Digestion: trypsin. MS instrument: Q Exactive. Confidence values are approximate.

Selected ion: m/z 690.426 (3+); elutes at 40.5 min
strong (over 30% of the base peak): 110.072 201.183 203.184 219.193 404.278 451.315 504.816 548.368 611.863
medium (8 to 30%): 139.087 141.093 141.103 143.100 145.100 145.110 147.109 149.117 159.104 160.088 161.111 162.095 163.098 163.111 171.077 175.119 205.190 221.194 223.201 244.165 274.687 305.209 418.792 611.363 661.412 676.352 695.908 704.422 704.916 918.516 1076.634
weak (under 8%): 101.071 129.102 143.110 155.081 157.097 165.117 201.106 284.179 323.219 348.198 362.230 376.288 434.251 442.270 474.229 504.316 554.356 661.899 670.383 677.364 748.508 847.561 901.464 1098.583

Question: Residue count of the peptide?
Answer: Peptide length = 11 residues.

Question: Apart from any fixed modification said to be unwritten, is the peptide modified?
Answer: Yes, it carries an iTRAQ 8-plex tag on the N-terminus, an iTRAQ 8-plex tag on K2 and an iTRAQ 8-plex tag on K11.

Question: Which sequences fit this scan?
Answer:
1. (itraq8)-VK(itraq8)GDVDVSLPK(itraq8)	0.99

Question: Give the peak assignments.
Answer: 274.687 [y2^2], 305.209 [whole tag], 376.288 [a1], 404.278 [b1], 418.792 [b2^2], 451.315 [y1], 504.816 [b4^2], 548.368 [y2], 554.356 [b5^2], 611.863 [b6^2], 695.908 [b8-H2O^2], 704.422 [internal K(itraq8)GDV], 704.916 [b8^2], 847.561 [y5]

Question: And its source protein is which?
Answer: Neuroblast differentiation-associated protein AHNAK (AHNAK, Q09666), residues 2131 to 2141.

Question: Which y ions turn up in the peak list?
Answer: y1, y2 and y5.